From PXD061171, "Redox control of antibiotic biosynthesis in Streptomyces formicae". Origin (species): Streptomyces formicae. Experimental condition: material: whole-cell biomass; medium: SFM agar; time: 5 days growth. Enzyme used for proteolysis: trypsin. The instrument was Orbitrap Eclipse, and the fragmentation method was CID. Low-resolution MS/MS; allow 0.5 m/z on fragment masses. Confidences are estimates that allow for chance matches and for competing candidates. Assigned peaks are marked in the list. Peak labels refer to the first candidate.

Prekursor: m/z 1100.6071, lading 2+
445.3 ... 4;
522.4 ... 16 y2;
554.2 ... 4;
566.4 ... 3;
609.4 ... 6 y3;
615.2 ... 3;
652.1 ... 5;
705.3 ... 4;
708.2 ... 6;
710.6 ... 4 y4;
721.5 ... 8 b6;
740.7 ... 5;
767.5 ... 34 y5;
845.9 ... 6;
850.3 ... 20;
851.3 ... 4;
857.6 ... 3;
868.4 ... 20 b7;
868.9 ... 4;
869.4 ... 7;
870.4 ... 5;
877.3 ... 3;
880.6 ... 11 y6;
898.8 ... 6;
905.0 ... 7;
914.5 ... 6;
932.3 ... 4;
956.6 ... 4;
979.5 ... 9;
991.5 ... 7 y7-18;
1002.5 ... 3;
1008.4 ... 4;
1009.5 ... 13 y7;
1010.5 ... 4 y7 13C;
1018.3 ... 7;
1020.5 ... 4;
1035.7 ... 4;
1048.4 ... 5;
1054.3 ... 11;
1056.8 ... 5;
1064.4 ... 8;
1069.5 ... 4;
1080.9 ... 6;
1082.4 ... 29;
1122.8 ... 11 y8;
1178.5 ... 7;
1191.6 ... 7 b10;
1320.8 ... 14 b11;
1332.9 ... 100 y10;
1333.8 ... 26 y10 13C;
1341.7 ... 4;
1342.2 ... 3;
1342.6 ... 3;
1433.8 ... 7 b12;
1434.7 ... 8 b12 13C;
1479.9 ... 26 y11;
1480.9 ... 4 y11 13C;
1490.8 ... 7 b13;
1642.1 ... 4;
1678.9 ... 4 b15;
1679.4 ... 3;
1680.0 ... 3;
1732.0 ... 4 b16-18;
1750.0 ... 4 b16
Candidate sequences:
#1 DYLTDLFPILELGTSAK(tmtpro) (almost certain, 99%)
Modified residues: a TMTpro tag on K17; Mass error: -0.1 ppm; Cleavages seen: 10 of 16; Observed mass: 2199.200 Da